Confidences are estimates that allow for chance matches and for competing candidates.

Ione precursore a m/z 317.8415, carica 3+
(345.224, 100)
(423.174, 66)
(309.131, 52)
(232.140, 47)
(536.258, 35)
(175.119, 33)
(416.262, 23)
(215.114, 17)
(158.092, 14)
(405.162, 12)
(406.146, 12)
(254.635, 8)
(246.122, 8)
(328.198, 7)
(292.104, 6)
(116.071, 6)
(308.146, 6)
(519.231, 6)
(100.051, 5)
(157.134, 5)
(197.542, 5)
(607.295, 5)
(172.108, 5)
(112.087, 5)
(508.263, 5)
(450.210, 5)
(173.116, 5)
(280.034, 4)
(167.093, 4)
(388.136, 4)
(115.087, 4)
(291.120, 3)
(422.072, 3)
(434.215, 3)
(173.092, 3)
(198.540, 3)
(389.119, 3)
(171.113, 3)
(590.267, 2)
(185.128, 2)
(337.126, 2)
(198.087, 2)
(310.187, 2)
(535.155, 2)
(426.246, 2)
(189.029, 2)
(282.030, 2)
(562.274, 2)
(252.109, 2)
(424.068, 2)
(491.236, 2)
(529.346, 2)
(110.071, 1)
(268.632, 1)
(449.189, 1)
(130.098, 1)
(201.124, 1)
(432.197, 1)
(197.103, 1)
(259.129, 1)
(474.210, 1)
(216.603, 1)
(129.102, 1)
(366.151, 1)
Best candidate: NH[+57.0215]NLALGR
Match probability: 0.50
Could also be: [+57.0215]-NHNLALGR, 0.20
The fragments leave the site open.
Observed mass: 950.503 Da
Interpreted peaks, assuming the first: y1 = 175.119, y2 = 232.140, y3 = 345.224, y3++ = 173.116, y4 = 416.262, y5 = 529.346, b2 = 309.131, b3 = 423.174, b4 = 536.258, b4++ = 268.632, b5 = 607.295, y1-NH3 = 158.092, y2-NH3 = 215.114, y3-NH3 = 328.198, b2-H2O = 291.120, b2-NH3 = 292.104, b3-H2O = 405.162, b3-NH3 = 406.146, b4-NH3 = 519.231, b5-NH3 = 590.267, a4 = 508.263, internal-LA-CO = 157.134, internal-LG = 171.113, internal-LA = 185.128, imm H = 110.071, imm R-NH3 = 112.087

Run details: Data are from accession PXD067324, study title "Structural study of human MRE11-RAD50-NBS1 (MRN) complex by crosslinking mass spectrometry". organism=Homo sapiens. MRN (Expi293F) with 80 bp dsDNA, ATP and ATM crosslinked with BS3, SDS-PAGE, in-gel trypsin digestion, C18 StageTips; EASY-nLC 1200 55 cm C18 column, Orbitrap Exploris 480 DDA top10, stepped HCD; xiSEARCH crosslink search. Recorded for this sample: material: purified recombinant MRN complex with ATM and DNA; strain: Expi293F (expression host); treatment: BS3 crosslinking with 80 bp dsDNA, ATP and ATM; extract: in-gel trypsin digest. The protease here was trypsin. Instrument | Orbitrap Exploris 480. Charge deconvolution was applied to those fragments whose charge was readable.